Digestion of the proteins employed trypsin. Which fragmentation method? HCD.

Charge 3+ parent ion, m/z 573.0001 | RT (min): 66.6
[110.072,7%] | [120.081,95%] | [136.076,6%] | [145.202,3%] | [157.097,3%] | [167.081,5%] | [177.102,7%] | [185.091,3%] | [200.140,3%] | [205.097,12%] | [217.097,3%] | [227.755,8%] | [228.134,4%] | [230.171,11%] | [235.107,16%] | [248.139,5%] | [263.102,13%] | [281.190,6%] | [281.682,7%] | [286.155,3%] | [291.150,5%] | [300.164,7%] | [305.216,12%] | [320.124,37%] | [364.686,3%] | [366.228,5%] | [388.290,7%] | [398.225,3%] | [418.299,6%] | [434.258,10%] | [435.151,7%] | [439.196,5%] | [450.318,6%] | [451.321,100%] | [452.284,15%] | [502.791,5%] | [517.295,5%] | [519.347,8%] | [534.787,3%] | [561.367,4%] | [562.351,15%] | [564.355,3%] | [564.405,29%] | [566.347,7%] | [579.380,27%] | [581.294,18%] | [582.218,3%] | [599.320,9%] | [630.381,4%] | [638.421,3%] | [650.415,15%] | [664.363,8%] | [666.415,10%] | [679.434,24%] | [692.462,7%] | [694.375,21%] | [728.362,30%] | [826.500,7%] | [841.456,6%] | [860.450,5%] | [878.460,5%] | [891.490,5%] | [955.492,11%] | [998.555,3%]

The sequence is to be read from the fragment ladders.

Precursor m/z 573.0001 at 3+ works out to 1715.978 Da neutral mass.

With water plus a proton (19.018) as the starting point, the y ladder from the C-terminus reads:
y1 451.321: +432.303 = K(+304.21)
y2 579.380: +128.059 = Q
y3 692.462: +113.082 = L/I
Difference between MH+ and the last y ion: 1024.52 = a stretch that the mass alone does not identify

Start at 1.007 (a proton) and follow the b series from the N-terminus:
b1 434.258: +433.251 = E with the terminal +304.21
b2 581.294: +147.036 = M(+15.99)
b3 694.375: +113.081 = L/I
b5 878.460: +184.085 = a gap (could be P + S, in either order)

From b 878.460, y 692.462 and the neutral mass: 147.07 = F

These singly charged ions give only part of the sequence: [+304.2071]-EM[+15.9949]L[184.085 Da]FLQK[+304.2071]. I and L are not distinguished.

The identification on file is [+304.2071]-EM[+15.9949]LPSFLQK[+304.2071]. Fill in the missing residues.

PS weighs 184.085, for the gap of 184.085.
Total: 1715.978 Da calculated, 1715.978 Da from the precursor.

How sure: 0.99
Fragment assignments:
y1+ +K[+304.2071] 451.321
y2+ +Q 579.380
y3+ +L 692.462
b1+ +[+304.2071]-E 434.258
b2+ +M[+15.9949] 581.294
b3+ +L 694.375
b5+ +PS 878.460
y2-H2O+ 561.367
y2-NH3+ 562.351
y2-NH3++ 281.682
b2-CH4SO+ 517.295
b3-CH4SO+ 630.381
b5-H2O+ 860.450
int. PS-CO 157.097
int. PS-H2O 167.081
int. PS 185.091
int. SF-H2O 217.097
int. SF 235.107
Imm-F 120.081
cleaved tag 305.216